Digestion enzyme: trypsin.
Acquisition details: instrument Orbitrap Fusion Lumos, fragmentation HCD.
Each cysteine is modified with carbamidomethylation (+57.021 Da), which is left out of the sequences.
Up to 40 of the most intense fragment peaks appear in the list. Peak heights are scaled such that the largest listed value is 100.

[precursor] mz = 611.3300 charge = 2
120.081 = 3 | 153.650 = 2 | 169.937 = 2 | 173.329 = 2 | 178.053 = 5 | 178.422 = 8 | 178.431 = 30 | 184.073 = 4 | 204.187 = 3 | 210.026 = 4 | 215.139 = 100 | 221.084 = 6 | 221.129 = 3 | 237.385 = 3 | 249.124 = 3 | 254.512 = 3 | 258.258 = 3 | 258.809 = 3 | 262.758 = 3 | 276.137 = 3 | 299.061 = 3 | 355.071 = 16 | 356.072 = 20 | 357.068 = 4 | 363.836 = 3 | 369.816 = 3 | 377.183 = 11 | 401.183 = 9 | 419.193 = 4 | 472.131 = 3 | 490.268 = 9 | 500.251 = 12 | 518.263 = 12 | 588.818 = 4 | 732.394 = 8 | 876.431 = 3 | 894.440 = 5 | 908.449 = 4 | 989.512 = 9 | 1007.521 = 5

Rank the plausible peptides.
TFQIPGYTVPV [99%]

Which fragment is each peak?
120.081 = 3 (F immonium) | 153.650 = 2 (unassigned) | 169.937 = 2 (unassigned) | 173.329 = 2 (unassigned) | 178.053 = 5 (unassigned) | 178.422 = 8 (unassigned) | 178.431 = 30 (unassigned) | 184.073 = 4 (unassigned) | 204.187 = 3 (unassigned) | 210.026 = 4 (unassigned) | 215.139 = 100 (y2) | 221.084 = 6 (unassigned) | 221.129 = 3 (a2) | 237.385 = 3 (unassigned) | 249.124 = 3 (b2) | 254.512 = 3 (unassigned) | 258.258 = 3 (unassigned) | 258.809 = 3 (unassigned) | 262.758 = 3 (unassigned) | 276.137 = 3 (int. FQ) | 299.061 = 3 (unassigned) | 355.071 = 16 (unassigned) | 356.072 = 20 (unassigned) | 357.068 = 4 (unassigned) | 363.836 = 3 (unassigned) | 369.816 = 3 (unassigned) | 377.183 = 11 (b3) | 401.183 = 9 (unassigned) | 419.193 = 4 (int. PGYT) | 472.131 = 3 (unassigned) | 490.268 = 9 (b4) | 500.251 = 12 (unassigned) | 518.263 = 12 (int. PGYTV) | 588.818 = 4 (unassigned) | 732.394 = 8 (y7) | 876.431 = 3 (unassigned) | 894.440 = 5 (unassigned) | 908.449 = 4 (b8) | 989.512 = 9 (b9-H2O) | 1007.521 = 5 (b9)

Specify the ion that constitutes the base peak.
m/z 215.139 represents y2, namely the last 2 residues (PV), charge 1+.

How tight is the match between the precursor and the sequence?
The calculated m/z is 611.3293, so the error is +1.1 ppm.

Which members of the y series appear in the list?
y2 and y7.